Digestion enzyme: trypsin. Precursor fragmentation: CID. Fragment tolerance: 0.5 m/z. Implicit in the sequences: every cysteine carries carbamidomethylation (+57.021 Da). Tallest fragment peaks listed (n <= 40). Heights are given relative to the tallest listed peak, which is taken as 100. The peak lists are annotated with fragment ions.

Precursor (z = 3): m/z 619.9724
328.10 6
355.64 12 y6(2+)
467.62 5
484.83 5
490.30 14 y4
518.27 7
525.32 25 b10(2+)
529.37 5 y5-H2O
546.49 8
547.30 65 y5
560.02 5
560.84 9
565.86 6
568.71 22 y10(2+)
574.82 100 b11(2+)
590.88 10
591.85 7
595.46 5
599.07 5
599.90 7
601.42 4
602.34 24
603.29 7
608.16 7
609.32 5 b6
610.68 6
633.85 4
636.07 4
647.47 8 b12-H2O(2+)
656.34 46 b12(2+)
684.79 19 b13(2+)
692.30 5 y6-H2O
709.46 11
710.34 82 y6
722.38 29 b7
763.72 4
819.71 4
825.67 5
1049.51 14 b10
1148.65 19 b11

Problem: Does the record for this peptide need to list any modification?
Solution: Yes. Reportable: a heavy SILAC label on R17.

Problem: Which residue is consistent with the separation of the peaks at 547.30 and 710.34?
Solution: A difference of 163.04 is observed; it matches tyrosine (Y), residue mass 163.06.

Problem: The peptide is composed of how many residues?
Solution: Number of residues: 17.

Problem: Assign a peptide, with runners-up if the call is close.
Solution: SGDHVILPDDVYGGTFR[+10.0083]
Posterior probability: 99%

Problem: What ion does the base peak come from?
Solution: m/z 574.82 = b11(2+); the first 11 residues (SGDHVILPDDV), charge 2+.

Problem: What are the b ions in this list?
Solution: b6, b7, b10, b11, b12 and b13.

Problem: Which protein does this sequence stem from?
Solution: cysteine-S-conjugate beta-lyase (NWMN_0350, A0A0H3K6W7), residues 88 to 104.